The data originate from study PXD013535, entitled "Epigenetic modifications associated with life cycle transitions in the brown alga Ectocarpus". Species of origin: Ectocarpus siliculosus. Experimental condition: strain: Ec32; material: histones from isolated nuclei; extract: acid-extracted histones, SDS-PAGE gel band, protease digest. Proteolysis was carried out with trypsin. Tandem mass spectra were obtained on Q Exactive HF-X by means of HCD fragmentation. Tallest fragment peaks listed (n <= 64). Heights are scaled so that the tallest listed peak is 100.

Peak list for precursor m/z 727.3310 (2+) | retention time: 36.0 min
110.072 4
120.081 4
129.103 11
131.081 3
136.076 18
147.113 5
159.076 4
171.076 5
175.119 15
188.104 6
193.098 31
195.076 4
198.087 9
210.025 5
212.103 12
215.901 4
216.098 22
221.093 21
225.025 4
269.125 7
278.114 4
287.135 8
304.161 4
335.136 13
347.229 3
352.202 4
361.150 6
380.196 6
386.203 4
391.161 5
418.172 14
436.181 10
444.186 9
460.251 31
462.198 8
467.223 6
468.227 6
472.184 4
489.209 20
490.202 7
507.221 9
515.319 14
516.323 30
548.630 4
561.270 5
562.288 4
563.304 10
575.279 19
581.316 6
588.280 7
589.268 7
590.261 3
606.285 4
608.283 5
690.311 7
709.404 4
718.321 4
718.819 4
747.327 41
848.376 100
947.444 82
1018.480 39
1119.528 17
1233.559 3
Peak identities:
y1 175.119
y2 304.161
y4 460.251
y5 575.279
y6 690.311
y7 747.327
y8 848.376
y9 947.444
y10 1018.480
y11 1119.528
b2 221.093
b3 335.136
b4 436.181
b5 507.221
b6 606.285
y2-NH3 287.135
y3-NH3 386.203
y12-H2O++ 608.283
b4-H2O 418.172
b5-H2O 489.209
b6-H2O 588.280
b6-NH3 589.268
a2 193.098
prec-H2O++ 718.321
prec-NH3++ 718.819
internal TG-CO 131.081
internal TG 159.076
internal NT-CO 188.104
internal NT-H2O 198.087
internal NT 216.098
internal YN 278.114
immonium Y 136.076
ID: GYNTAVTGDDGVER
Match confidence: 99%
Not ruled out: none
Mods: none | Molecular formula: C59H92N18O25 | Precursor error: -0.4 ppm | Share of listed intensity explained: 73% | Backbone bonds with an ion: 11 of 13 | Measured neutral mass: 1452.647 Da